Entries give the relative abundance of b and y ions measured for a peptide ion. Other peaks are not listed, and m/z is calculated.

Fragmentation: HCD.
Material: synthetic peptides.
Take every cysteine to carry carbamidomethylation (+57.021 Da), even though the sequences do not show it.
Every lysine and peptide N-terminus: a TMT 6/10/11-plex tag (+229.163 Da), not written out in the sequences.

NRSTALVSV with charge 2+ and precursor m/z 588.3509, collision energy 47
118.086 32 y1
205.118 68 y2
344.213 52 b1
344.701 50 b4++
380.219 100 b5++
436.761 64 b6++
486.295 11 b7++
500.314 10 b2
529.811 4 b8++
688.394 25 b4
759.431 74 b5
872.515 42 b6

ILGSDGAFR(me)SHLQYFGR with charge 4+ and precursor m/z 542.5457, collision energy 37
175.119 15 y1
232.140 18 y2
335.669 5 y5++
343.254 50 b1
379.209 42 y3
392.211 8 y6++
456.338 25 b2
460.741 3 y7++
462.256 8 b11+++
484.921 12 y12+++
499.951 3 b12+++
513.360 38 b3
523.264 6 y13+++
542.272 88 y4
542.637 14 b13+++
580.835 10 b9++
589.315 5 y9++
600.392 13 b4
624.351 32 b10++
662.849 13 y10++
670.331 73 y5
692.880 100 b11++
698.368 7 y11++
715.419 32 b5
726.878 30 y12++
749.422 21 b12++
772.440 12 b6
783.415 15 y6
784.392 16 y13++
813.452 4 b13++
827.908 4 y14++
843.477 5 b7
856.419 12 y15++
912.961 6 y16++
920.474 3 y7
1007.506 4 y8

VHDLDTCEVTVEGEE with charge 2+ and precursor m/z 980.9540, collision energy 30
148.060 7 y1
277.103 3 y2
329.239 3 b1
334.124 3 y3
463.167 10 y4
466.298 3 b2
535.761 12 b7++
562.235 3 y5
581.324 10 b3
600.282 100 b8++
649.816 45 b9++
663.283 4 y6
694.409 9 b4
700.340 26 b10++
749.874 4 b11++
809.435 16 b5
814.395 7 b12++
910.483 9 b6
1070.514 4 b7
1199.556 17 b8
1298.625 16 b9
1399.672 4 b10
1498.741 1 b11

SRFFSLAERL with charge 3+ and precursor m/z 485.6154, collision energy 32
132.102 14 y1
237.155 32 b2++
288.203 22 y2
310.690 7 b3++
317.202 3 b1
384.224 5 b4++
417.246 8 y3
427.740 16 b5++
484.282 26 b6++
488.283 70 y4
519.800 56 b7++
584.322 100 b8++
601.367 29 y5
688.399 48 y6
835.467 13 y7
982.536 9 y8

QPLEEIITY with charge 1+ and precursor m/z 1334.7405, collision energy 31
358.229 67 b1
455.282 6 b2
568.366 17 b3
697.408 33 b4
826.451 100 b5
939.535 77 b6
977.519 4 y8
1052.619 46 b7
1153.667 16 b8

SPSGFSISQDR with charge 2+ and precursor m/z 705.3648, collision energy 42
175.119 100 y1
290.146 8 y2
317.202 55 b1
418.204 4 y3
501.287 5 b3
505.237 7 y4
558.308 14 b4
618.321 3 y5
792.409 17 b6
852.421 2 y7
905.493 2 b7
909.442 3 y8
992.525 1 b8
996.474 5 y9
1093.527 12 y10
1235.611 2 b10

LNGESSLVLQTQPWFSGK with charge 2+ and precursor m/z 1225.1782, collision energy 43
343.254 58 b1
376.276 48 y1
433.297 50 y2
457.297 41 b2
514.319 21 b3
520.329 68 y3
643.361 60 b4
667.398 45 y4
730.393 38 b5
817.425 100 b6
853.477 11 y5
930.509 81 b7
950.530 57 y6
1029.578 55 b8
1142.662 16 b9
1270.720 9 b10

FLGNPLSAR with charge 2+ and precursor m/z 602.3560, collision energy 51
175.119 75 y1
246.156 14 y2
272.166 1 y5++
333.188 12 y3
377.239 74 b1
446.272 2 y4
490.323 35 b2
543.325 17 y5
547.344 77 b3
657.368 1 y6
661.387 100 b4
714.389 5 y7
758.440 2 b5
827.473 4 y8

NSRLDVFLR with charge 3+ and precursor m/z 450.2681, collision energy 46
175.119 60 y1
288.203 10 y2
294.177 15 b3++
344.213 24 b1
350.719 2 b4++
408.232 100 b5++
431.245 18 b2
435.271 15 y3
457.766 3 b6++
503.296 1 y8++
531.301 1 b7++
534.340 27 y4
587.346 3 b3
649.367 13 y5
762.451 8 y6
815.457 5 b5

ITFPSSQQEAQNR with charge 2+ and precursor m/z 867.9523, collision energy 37
175.119 30 y1
289.162 8 y2
343.254 82 b1
417.220 12 y3
444.302 87 b2
488.258 43 y4
572.771 4 y10++
591.370 59 b3
617.300 8 y5
646.305 1 y11++
688.423 3 b4
745.359 11 y6
775.455 14 b5
862.487 11 b6
873.417 7 y7
960.449 12 y8
990.546 12 b7
1047.481 13 y9
1118.604 7 b8
1144.534 100 y10
1247.647 9 b9
1291.603 29 y11
1318.684 4 b10
1392.650 66 y12
1446.743 2 b11

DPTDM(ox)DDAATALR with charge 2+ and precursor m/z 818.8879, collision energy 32
175.119 26 y1
288.203 2 y2
345.197 100 b1
359.240 5 y3
442.250 3 b2
460.288 2 y4
531.325 3 y5
543.298 5 b3
602.362 52 y6
646.793 5 y12++
658.325 43 b4
717.389 25 y7
805.360 1 b5
832.416 6 y8
920.387 6 b6
979.451 8 y9
1035.414 9 b7
1094.478 1 y10
1106.451 2 b8
1177.488 3 b9
1278.536 1 b10
1292.579 20 y12
1349.573 2 b11
1462.657 3 b12

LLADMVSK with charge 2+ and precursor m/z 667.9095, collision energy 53
343.254 100 b1
376.276 17 y1
456.338 30 b2
463.308 20 y2
527.375 12 b3
562.376 5 y3
642.402 59 b4
693.417 4 y4
773.443 5 b5
808.444 1 y5
879.481 1 y6